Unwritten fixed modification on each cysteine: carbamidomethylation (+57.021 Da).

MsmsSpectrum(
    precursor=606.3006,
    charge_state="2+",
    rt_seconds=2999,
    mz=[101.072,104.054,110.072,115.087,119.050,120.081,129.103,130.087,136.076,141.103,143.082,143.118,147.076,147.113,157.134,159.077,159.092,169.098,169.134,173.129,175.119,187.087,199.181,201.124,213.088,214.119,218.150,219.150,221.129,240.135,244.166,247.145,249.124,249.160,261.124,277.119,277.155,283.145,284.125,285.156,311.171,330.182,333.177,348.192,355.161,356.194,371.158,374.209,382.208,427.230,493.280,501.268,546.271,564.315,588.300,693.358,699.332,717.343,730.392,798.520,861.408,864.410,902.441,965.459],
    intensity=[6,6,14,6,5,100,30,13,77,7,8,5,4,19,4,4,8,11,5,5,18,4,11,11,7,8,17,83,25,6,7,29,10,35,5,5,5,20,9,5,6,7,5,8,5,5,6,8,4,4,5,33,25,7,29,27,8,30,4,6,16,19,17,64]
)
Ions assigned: 120.081 -> immonium F, 129.103 -> y1-H2O, 130.087 -> y1-NH3, 141.103 -> int(PA-CO), 147.113 -> y1, 169.098 -> int(PA), 201.124 -> y2-NH3, 218.150 -> y2, 219.150 -> a2, 221.129 -> int(TF-CO), 247.145 -> b2, 249.124 -> int(TF), 277.119 -> int(FE), 284.125 -> int(PAD), 330.182 -> b3-H2O, 333.177 -> y3, 348.192 -> b3, 355.161 -> int(PADA), 371.158 -> int(SPAD), 501.268 -> y5, 588.300 -> y6, 699.332 -> y7-H2O, 717.343 -> y7, 861.408 -> b8-H2O, 864.410 -> y8, 965.459 -> y9
Interpretation: FVTFESPADAK
How sure: 99%
Mods: none; Formula: C56H82N12O18; Matched intensity: 60%; Residues the ladder does not order: F1-V2, P7-A8

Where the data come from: The sample comes from Homo sapiens. Fragmented by HCD.